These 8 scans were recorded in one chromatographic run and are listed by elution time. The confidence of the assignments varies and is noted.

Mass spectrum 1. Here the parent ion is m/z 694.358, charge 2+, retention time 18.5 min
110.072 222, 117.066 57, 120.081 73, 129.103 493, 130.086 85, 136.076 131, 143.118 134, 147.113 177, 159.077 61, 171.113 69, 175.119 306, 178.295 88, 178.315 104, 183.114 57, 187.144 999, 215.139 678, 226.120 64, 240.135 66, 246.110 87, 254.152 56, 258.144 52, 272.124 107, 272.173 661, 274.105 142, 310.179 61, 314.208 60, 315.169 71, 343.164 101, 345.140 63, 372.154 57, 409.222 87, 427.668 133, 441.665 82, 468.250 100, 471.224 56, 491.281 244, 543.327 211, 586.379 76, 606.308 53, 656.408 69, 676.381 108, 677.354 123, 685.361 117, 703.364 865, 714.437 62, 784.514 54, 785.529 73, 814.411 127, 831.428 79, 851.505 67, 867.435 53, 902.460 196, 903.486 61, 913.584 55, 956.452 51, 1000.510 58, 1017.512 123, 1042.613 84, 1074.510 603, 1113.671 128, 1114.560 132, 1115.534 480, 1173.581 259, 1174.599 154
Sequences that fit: not identified
Neutral mass: 1386.701 Da

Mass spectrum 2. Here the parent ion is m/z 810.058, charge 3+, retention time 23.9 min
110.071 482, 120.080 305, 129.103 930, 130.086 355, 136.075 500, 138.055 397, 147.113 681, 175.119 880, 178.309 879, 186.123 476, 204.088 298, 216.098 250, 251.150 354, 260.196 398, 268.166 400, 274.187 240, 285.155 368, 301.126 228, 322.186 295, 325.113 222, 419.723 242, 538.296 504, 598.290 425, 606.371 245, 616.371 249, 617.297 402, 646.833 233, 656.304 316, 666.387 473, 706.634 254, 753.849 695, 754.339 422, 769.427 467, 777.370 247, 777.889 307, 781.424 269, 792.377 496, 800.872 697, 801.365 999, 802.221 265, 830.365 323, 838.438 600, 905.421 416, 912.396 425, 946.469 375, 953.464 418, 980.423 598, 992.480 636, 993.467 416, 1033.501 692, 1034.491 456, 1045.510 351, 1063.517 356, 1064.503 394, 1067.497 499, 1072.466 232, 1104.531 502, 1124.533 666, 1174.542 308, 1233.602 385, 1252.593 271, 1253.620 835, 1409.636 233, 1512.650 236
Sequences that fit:
1. (cam)-VKALHYFSDDAGNDGDKTYVR (50%)
2. VK(cam)ALHYFSDDAGNDGDKTYVR (20%)
3. something else (30%)
The site of the modification is ambiguous.
Neutral mass: 2427.152 Da
What each peak is (best match): 110.071 is imm H, 120.080 is imm F, 129.103 is a1, 136.075 is imm Y, 175.119 is y1, 268.166 is b2-NH3, 274.187 is y2, 322.186 is ALH internal, 419.723 is y7 2+, 538.296 is y4, 598.290 is y11 2+, 606.371 is b5, 617.297 is b10 2+, 666.387 is y5, 769.427 is b6, 781.424 is y6, 830.365 is y15 2+, 838.438 is y7, 953.464 is y8, 980.423 is y17 2+, 1067.497 is y9, 1124.533 is y10, 1233.602 is b10, 1512.650 is y14

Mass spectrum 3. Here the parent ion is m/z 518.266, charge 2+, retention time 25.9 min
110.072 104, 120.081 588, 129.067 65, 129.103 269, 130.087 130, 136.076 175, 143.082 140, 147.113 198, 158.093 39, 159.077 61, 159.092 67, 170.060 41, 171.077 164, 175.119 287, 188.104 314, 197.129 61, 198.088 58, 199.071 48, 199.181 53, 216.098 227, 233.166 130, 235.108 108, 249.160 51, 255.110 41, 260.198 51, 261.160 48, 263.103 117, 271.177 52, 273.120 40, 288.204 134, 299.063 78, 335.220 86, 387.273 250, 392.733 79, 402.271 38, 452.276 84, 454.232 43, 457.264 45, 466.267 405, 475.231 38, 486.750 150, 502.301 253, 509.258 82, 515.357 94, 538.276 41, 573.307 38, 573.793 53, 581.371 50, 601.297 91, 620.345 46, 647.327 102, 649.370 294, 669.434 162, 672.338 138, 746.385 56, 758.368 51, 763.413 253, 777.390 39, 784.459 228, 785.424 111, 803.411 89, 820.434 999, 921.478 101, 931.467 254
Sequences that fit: no confident match
Neutral mass: 1034.517 Da

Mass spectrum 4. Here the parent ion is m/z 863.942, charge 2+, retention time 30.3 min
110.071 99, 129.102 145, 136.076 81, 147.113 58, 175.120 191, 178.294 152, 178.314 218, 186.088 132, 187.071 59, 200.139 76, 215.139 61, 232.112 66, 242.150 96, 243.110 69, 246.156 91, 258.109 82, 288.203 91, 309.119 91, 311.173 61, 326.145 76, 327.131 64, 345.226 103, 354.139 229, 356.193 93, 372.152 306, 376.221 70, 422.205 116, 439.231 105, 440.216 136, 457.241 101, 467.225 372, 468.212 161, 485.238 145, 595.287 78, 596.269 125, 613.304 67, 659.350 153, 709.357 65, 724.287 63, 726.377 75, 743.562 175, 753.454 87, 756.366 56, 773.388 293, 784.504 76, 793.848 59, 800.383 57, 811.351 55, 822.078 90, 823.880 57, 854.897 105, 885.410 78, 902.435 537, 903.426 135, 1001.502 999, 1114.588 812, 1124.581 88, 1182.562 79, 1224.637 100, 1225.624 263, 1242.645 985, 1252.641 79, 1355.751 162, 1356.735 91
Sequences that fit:
1. EGANIQIVQ(deam)NGQEVAR (90%)
2. EGANIQIVQN(deam)GQEVAR (10%)
The site of the modification is ambiguous.
Modified residues: deamidation on Q9
Neutral mass: 1725.869 Da
Order not shown by the fragments: E1-G2, G11-E13
What each peak is (best match): 175.120 is y1, 186.088 is AN internal, 187.071 is b2, 242.150 is IQ internal, 243.110 is GAN internal, 246.156 is y2, 258.109 is b3, 345.226 is y3, 354.139 is b4-H2O, 356.193 is NIQ internal, 372.152 is b4, 457.241 is y4-NH3, 467.225 is b5-H2O, 468.212 is b5-NH3, 485.238 is b5, 595.287 is b6-H2O, 596.269 is b6-NH3, 613.304 is b6, 659.350 is y6, 709.357 is b7-NH3, 726.377 is b7, 756.366 is y7-NH3, 773.388 is y7, 885.410 is y8-NH3, 902.435 is y8, 1001.502 is y9, 1114.588 is y10, 1224.637 is y11-H2O, 1225.624 is y11-NH3, 1242.645 is y11

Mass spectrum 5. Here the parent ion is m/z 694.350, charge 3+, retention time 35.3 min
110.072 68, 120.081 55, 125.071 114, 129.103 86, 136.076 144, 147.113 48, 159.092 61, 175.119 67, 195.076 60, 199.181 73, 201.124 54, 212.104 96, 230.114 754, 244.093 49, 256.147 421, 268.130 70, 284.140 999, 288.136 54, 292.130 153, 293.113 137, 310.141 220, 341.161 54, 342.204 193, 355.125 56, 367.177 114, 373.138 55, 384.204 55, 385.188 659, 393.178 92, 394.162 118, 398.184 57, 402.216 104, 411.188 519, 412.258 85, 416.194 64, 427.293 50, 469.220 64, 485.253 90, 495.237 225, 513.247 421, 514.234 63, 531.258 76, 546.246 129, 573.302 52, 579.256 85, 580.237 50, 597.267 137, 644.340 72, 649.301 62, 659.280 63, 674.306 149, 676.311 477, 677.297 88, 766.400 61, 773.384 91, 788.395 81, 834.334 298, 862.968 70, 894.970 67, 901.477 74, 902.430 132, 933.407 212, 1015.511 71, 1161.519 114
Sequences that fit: unknown
Neutral mass: 2080.028 Da

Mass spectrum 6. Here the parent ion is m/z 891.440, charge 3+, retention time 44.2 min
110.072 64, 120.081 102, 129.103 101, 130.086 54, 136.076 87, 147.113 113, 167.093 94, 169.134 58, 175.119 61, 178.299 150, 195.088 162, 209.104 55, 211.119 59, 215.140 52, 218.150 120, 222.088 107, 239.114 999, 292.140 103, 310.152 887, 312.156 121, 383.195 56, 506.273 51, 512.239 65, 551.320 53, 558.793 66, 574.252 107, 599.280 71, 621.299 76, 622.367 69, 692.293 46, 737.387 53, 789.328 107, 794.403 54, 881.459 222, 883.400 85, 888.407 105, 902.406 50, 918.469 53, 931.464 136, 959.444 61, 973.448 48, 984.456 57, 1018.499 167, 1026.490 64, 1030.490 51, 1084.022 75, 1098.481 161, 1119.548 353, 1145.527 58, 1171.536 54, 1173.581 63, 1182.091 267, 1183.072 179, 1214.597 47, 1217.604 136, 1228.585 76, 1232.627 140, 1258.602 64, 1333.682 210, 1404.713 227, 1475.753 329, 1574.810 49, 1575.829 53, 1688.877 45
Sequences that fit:
1. THAPVDFDTNVAATITSHD(cam)AGYIAK (40%)
2. THAPVDFDTNVAATITSH(cam)DAGYIAK (35%)
3. something else (25%)
The site of the modification is ambiguous.
Neutral mass: 2671.298 Da
What each peak is (best match): 110.072 is imm H, 120.081 is imm F, 129.103 is y1-H2O, 130.086 is y1-NH3, 136.076 is imm Y, 147.113 is y1, 209.104 is HA internal, 211.119 is a2, 215.140 is TI internal, 218.150 is y2, 239.114 is b2, 292.140 is b3-H2O, 310.152 is b3, 312.156 is PVD internal, 383.195 is APVD internal, 506.273 is b5, 551.320 is y5, 574.252 is PVDFD internal, 599.280 is b11 2+, 621.299 is b6, 622.367 is y6, 794.403 is y7, 883.400 is b8, 931.464 is y8, 984.456 is b9, 1018.499 is y9, 1084.022 is y20 2+, 1098.481 is b10, 1119.548 is y10, 1171.536 is b22 2+, 1173.581 is y22-NH3 2+, 1182.091 is y22 2+, 1217.604 is y23 2+, 1232.627 is y11, 1333.682 is y12, 1404.713 is y13, 1475.753 is y14, 1574.810 is y15, 1688.877 is y16

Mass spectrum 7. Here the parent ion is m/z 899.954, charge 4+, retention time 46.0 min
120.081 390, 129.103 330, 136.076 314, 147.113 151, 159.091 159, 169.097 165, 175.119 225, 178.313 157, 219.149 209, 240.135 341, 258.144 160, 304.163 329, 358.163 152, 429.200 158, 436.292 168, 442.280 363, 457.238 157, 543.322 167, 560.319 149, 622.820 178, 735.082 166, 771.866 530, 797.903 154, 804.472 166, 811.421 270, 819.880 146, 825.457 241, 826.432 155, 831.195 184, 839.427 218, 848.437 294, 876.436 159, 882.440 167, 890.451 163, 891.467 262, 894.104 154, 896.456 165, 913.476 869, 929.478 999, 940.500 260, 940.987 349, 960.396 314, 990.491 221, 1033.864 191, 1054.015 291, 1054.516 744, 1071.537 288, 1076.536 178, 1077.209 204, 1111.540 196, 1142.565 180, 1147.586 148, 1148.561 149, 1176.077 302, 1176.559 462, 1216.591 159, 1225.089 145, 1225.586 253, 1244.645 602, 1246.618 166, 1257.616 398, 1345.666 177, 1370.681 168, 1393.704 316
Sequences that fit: not identified
Neutral mass: 3595.787 Da

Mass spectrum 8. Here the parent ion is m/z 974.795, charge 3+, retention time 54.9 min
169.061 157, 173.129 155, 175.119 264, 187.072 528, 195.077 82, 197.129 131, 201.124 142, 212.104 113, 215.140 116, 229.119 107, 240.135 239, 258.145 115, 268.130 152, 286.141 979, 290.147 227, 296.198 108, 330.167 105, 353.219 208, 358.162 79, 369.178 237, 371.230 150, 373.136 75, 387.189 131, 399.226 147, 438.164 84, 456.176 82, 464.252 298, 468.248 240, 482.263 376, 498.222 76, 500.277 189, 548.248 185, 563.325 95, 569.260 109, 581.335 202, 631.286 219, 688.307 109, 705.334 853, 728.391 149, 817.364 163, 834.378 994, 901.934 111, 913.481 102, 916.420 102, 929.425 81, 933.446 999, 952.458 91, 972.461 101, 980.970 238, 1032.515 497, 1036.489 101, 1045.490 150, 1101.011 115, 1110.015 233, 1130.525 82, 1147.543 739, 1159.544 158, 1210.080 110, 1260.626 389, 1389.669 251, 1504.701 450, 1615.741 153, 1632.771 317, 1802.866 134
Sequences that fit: unidentified
Neutral mass: 2921.363 Da

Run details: Digestion protease: trypsin. The measurements used Orbitrap Fusion Lumos as the mass spectrometer and HCD for fragmentation.